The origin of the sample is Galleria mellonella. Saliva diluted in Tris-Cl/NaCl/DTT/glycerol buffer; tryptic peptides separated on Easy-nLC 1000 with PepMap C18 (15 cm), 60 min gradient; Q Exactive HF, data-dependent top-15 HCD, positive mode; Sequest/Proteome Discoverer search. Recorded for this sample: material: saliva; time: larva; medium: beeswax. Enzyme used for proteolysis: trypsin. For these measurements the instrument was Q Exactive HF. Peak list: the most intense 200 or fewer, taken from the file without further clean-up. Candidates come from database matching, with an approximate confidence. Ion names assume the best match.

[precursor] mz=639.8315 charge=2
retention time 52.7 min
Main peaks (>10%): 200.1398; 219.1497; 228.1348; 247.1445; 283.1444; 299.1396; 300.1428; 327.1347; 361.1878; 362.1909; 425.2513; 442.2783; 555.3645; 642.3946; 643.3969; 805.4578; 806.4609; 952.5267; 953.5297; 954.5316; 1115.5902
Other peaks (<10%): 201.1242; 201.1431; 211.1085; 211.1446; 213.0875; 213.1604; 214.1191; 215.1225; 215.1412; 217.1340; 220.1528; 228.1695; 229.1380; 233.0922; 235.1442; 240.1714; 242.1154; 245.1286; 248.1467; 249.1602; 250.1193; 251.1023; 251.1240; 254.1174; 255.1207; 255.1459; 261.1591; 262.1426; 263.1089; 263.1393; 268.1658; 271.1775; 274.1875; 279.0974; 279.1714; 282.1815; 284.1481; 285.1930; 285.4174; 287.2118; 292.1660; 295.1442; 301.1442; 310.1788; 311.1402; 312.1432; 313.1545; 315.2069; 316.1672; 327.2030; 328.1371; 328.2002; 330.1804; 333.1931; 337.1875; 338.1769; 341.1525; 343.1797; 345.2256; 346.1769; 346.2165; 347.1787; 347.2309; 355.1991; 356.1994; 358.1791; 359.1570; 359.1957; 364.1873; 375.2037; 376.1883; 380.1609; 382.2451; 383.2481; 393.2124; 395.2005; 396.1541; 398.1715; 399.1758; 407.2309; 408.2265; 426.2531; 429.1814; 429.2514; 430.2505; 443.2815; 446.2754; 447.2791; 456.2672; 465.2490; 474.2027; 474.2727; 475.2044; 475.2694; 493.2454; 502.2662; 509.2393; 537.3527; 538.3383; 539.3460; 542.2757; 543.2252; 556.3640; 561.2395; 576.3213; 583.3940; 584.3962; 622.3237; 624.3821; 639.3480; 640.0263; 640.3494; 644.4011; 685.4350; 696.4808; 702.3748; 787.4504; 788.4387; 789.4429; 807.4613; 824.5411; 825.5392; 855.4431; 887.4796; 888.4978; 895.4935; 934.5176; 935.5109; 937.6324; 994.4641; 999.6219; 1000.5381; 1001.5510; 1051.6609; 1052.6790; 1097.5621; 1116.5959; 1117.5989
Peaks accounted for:
345.2256: y3 +GIR
442.2783: y4 +P
555.3645: y5 +L
642.3946: y6 +S
805.4578: y7 +Y
952.5267: y8 +F
1115.5902: y9 +Y
327.1347: b2 +YY
474.2027: b3 +F
271.1775: y2-NH3
328.2002: y3-NH3
425.2513: y4-NH3
538.3383: y5-NH3
624.3821: y6-H2O
787.4504: y7-H2O
788.4387: y7-NH3
934.5176: y8-H2O
299.1396: a2
201.1242: int SL
211.1446: int LP
233.0922: int YS-H2O
251.1023: int YS
268.1658: int LPG
283.1444: int YF-CO
311.1402: int YF
346.1769: int YSL-H2O
355.1991: int SLPG
364.1873: int YSL
380.1609: int FYS-H2O
398.1715: int FYS
561.2395: int YFYS
284.1481: int YF-CO iso1
300.1428: a2 iso1
301.1442: a2 iso2
312.1432: int YF iso1
328.1371: b2 iso1
347.1787: int YSL-H2O iso1
356.1994: int SLPG iso1
399.1758: int FYS iso1
426.2531: y4-NH3 iso1
443.2815: y4 iso1
475.2044: b3 iso1
539.3460: y5-NH3 iso1
556.3640: y5 iso1
643.3969: y6 iso1
644.4011: y6 iso2
789.4429: y7-NH3 iso1
806.4609: y7 iso1
807.4613: y7 iso2
953.5297: y8 iso1
954.5316: y8 iso2
1116.5959: y9 iso1
1117.5989: y9 iso2
Match: YYFYSLPGIR [0.99]
Molecular formula: C64H87N13O15; Backbone bonds with an ion: 7 of 9; Protein: Uncharacterized protein LOC113515954 (LOC113515954, A0A6J1WUI1); Organism: Galleria mellonella; Neutral mass: 1277.648 Da; Order taken from the database: G8-R10